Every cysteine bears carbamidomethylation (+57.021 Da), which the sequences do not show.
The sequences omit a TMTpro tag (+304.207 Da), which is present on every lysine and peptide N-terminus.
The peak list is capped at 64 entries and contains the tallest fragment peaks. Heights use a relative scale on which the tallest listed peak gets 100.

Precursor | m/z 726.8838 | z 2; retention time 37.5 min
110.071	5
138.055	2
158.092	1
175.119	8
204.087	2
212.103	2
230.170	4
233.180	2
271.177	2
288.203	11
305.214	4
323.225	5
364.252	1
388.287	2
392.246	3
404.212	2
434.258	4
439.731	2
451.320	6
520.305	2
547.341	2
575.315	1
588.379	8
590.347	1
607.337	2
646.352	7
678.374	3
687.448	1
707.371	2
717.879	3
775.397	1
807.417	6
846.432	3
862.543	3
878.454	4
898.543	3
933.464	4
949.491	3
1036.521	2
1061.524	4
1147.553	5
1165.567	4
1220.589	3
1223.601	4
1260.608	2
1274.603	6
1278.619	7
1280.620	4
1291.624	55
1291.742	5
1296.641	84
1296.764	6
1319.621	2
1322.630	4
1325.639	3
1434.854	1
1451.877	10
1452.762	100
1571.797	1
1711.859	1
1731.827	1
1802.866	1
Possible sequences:
1. SQSAEAASELR, probability 0.99
Precursor mass error: -0.7 ppm
Matched intensity: 41%
Neutral mass: 1451.753 Da
Peak labels: 175.119 is y1, 288.203 is y2, 575.315 is y5, 646.352 is y6, 775.397 is y7, 846.432 is y8, 933.464 is y9, 1061.524 is y10, 392.246 is b1, 520.305 is b2, 607.337 is b3, 678.374 is b4, 807.417 is b5, 878.454 is b6, 949.491 is b7, 1036.521 is b8, 1165.567 is b9, 158.092 is y1-NH3, 271.177 is y2-NH3, 1147.553 is b9-H2O, 364.252 is a1, 717.879 is precursor-H2O 2+, 1452.762 is precursor, 305.214 is intact tag

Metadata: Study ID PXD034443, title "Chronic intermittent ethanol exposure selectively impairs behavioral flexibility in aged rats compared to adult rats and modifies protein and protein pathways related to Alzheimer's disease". Material from Rattus norvegicus was analysed. Sample details: material: hippocampus; time: young adult (8 weeks old at start); tmt mix: ethanol gavage and water gavage rats; fraction: 8. Proteins were subjected to digestion with trypsin. Tandem mass spectra were obtained on Q Exactive HF.